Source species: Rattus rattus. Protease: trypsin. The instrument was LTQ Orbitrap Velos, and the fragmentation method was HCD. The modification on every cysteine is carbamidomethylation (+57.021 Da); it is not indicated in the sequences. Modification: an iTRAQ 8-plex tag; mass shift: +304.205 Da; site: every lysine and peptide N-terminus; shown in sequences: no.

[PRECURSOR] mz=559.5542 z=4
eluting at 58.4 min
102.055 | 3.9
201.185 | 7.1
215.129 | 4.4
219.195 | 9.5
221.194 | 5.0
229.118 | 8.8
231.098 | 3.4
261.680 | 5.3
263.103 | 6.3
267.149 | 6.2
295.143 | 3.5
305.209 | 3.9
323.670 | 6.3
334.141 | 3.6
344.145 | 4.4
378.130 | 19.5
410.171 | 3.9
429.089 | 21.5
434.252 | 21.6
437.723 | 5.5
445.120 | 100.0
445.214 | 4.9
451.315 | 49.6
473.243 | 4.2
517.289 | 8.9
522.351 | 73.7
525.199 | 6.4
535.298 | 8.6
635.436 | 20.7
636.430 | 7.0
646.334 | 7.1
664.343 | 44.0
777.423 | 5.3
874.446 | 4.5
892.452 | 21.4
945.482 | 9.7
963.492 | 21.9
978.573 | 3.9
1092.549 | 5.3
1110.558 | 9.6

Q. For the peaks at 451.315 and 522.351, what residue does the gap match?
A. Here the gap is 71.036, a match for alanine (A) with its residue mass of 71.037.

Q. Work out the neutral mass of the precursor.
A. The neutral mass is 2234.188 Da, from (m/z − 1.00728) × 4.

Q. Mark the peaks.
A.
* 451.315 = y(1)
* 522.351 = y(2)
* 261.680 = y(2)(2+)
* 635.436 = y(3)
* 978.573 = y(6)
* 434.252 = b(1)
* 535.298 = b(2)
* 664.343 = b(3)
* 777.423 = b(4)
* 892.452 = b(5)
* 963.492 = b(6)
* 1110.558 = b(7)
* 517.289 = b(2)-18
* 646.334 = b(3)-18
* 874.446 = b(5)-18
* 945.482 = b(6)-18
* 1092.549 = b(7)-18
* 229.118 = int. LD
* 231.098 = int. TE
* 263.103 = int. FD
* 267.149 = int. FF-28
* 295.143 = int. FF
* 334.141 = int. DAF
* 344.145 = int. DDL
* 378.130 = int. FDD
* 410.171 = int. FFD
* 525.199 = int. FFDD
* 102.055 = imm(E)
* 305.209 = intact tag
* 636.430 = y(3) iso1

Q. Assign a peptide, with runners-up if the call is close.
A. ETELDAFFDDLLAK
Match probability: 99%

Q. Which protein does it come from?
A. Secretagogin (Scgn, Q6R556, Rattus norvegicus), residues 34 to 47.